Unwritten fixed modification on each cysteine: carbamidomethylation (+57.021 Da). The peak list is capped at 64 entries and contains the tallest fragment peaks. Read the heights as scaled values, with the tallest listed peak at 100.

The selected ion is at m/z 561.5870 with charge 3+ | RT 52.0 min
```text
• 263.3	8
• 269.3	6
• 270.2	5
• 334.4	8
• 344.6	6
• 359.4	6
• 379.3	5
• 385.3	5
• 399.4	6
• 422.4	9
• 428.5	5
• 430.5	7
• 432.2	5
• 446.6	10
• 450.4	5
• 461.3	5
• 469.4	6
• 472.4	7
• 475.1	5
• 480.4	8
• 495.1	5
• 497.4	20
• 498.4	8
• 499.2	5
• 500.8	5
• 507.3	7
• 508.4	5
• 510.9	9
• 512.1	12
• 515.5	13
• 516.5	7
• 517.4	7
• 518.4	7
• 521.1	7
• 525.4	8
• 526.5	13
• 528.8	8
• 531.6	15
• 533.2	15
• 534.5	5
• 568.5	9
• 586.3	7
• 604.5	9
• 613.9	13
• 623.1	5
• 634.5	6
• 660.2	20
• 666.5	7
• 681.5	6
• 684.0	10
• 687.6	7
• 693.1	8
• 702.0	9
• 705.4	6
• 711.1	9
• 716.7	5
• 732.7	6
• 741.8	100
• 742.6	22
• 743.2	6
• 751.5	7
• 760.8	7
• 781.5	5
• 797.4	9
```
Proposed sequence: FDASELEDATASSPSR (secure, 99%)
Modifications: none
Theoretical neutral mass: 1681.7431 Da
Bonds covered: 6 of 15
Protein match: Protein timeless (tim, P49021)
Location: 1118-1133
Ions assigned:
359.4 → y3
604.5 → y6
705.4 → y7
510.9 → y10^2
711.1 → y14^2
263.3 → b2
334.4 → b3
515.5 → y5-H2O
531.6 → b10-H2O^2
446.6 → y9^2 or y4

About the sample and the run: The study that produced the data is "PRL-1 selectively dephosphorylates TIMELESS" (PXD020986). Species: Drosophila melanogaster. Sample details: strain: S2; material: cells, immunoprecipitated gel band. Proteolytic enzyme: trypsin. Instrument: LTQ Orbitrap Elite (fragmentation by CID). Fragment m/z values are accurate only to about 0.5.